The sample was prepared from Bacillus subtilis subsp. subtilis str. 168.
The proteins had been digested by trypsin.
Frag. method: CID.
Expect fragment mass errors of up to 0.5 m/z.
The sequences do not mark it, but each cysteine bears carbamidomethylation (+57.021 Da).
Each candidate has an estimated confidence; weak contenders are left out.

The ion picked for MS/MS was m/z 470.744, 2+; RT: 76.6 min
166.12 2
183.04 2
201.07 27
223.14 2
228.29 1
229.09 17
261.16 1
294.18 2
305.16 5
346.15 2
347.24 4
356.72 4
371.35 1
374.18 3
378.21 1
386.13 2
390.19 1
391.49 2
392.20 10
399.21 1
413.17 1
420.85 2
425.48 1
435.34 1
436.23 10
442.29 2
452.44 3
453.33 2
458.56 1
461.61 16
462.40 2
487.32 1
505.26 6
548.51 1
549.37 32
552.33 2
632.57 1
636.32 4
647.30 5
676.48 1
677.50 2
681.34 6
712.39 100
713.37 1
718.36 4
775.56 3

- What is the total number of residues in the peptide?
  The peptide has 8 residues.

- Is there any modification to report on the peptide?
  No.

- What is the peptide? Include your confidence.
  DLYLMSAK
Conf.: 99%
Alternative assignments: n/a

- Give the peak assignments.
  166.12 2 unknown
183.04 2 unknown
201.07 27 a2 or y2-NH3
223.14 2 unknown
228.29 1 unknown
229.09 17 b2
261.16 1 unknown
294.18 2 unknown
305.16 5 y3
346.15 2 unknown
347.24 4 unknown
356.72 4 y6²⁺
371.35 1 unknown
374.18 3 b3-H2O
378.21 1 unknown
386.13 2 unknown
390.19 1 unknown
391.49 2 unknown
392.20 10 b3
399.21 1 unknown
413.17 1 unknown
420.85 2 unknown
425.48 1 unknown
435.34 1 unknown
436.23 10 y4
442.29 2 unknown
452.44 3 unknown
453.33 2 unknown
458.56 1 unknown
461.61 16 prec-H2O²⁺
462.40 2 unknown
487.32 1 unknown
505.26 6 b4
548.51 1 unknown
549.37 32 y5
552.33 2 unknown
632.57 1 unknown
636.32 4 b5
647.30 5 unknown
676.48 1 unknown
677.50 2 unknown
681.34 6 unknown
712.39 100 y6
713.37 1 y6 13C
718.36 4 unknown
775.56 3 unknown

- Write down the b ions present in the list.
  b2, b3, b4 and b5.

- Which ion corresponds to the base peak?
  Ion: y6. m/z: 712.39. Corresponds to the last 6 residues (YLMSAK), charge 1+.

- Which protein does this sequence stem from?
  Major biofilm matrix component (tasA, P54507), residues 137 to 144.

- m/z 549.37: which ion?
  Peak m/z 549.37 -> y5: the last 5 residues (LMSAK), charge 1+.